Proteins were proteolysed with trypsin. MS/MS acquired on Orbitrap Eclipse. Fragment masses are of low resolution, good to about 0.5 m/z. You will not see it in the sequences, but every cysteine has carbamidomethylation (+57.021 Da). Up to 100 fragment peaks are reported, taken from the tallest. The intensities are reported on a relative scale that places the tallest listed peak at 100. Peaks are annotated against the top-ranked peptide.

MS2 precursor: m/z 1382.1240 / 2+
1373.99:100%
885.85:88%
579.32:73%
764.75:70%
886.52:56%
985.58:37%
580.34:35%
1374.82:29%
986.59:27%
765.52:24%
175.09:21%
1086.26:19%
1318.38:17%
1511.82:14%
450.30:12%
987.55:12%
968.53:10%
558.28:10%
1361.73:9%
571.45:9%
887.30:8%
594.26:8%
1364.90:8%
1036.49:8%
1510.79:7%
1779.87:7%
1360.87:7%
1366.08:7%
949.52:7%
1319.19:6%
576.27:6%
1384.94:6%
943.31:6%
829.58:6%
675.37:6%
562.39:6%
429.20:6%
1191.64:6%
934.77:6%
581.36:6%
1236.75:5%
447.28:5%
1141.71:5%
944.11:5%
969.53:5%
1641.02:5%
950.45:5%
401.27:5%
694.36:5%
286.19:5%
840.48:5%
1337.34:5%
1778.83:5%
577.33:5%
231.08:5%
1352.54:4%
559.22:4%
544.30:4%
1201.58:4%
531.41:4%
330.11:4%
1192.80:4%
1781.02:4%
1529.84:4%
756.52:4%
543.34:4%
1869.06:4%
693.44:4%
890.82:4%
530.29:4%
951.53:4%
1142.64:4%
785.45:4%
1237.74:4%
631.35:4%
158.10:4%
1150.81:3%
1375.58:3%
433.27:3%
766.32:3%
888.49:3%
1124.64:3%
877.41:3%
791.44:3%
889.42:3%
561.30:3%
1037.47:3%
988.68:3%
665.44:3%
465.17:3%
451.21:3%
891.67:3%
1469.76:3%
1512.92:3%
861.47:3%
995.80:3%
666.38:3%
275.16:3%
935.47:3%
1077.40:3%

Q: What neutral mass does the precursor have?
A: Result 2762.233 Da; calc: (m/z − 1.00728) × 2.

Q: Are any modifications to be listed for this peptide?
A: None to report.

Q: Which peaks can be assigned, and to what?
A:
| m/z | ion |
|---|---|
| 158.10 | y1-NH3 |
| 175.09 | y1 |
| 275.16 | b2-H2O |
| 286.19 | y2-NH3 |
| 433.27 | y3-NH3 |
| 447.28 | b4-H2O |
| 450.30 | y3 |
| 451.21 | y3 isotope |
| 465.17 | b4 |
| 561.30 | y4-H2O |
| 576.27 | b5-H2O |
| 579.32 | y4 |
| 580.34 | y4 isotope |
| 594.26 | b5 |
| 675.37 | b6-H2O |
| 693.44 | b6 |
| 694.36 | y5 |
| 764.75 | y12++ |
| 791.44 | y6 |
| 861.47 | b7-H2O |
| 885.85 | y14++ |
| 968.53 | y8-NH3 |
| 969.53 | y8-NH3 isotope |
| 985.58 | y8 |
| 986.59 | y8 isotope |
| 1124.64 | y9-NH3 |
| 1141.71 | y9 |
| 1142.64 | y9 isotope |
| 1373.99 | precursor-NH3++ |
| 1510.79 | y12-NH3 |
| 1778.83 | b14 |

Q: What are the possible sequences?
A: EYATEVWDIEPCERPPPDEFQR
How sure: very high

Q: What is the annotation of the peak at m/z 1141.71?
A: m/z 1141.71, ion y9, the last 9 residues (RPPPDEFQR), charge 1+.